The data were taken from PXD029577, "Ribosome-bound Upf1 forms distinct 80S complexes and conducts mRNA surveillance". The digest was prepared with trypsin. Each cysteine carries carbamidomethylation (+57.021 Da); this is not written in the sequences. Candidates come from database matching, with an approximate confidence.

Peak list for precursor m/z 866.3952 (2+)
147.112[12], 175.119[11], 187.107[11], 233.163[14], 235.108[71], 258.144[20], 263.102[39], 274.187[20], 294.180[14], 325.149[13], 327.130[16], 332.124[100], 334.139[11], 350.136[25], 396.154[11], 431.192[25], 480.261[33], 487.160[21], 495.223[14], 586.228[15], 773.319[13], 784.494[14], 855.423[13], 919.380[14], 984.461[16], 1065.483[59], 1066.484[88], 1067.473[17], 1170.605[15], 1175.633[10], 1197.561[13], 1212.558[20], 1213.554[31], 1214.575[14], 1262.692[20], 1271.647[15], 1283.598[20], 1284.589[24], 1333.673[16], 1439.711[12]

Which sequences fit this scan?
DFSVAFPDNCVWFK
Match probability: 0.99

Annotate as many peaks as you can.
147.11 y1, 187.11 internal-SV, 235.11 a2, 258.14 internal-SVA, 263.10 b2, 294.18 y2, 327.13 internal-PDN, 332.12 b3-H2O, 350.14 b3, 431.19 b4-H2O, 480.26 y3, 487.16 internal-PDNC, 586.23 internal-PDNCV, 1065.48 y8, 1212.56 y9, 1283.60 y10

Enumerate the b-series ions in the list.
b2 and b3.

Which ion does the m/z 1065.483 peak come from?
m/z 1065.483 = y8; the last 8 residues (PDNCVWFK), charge 1+.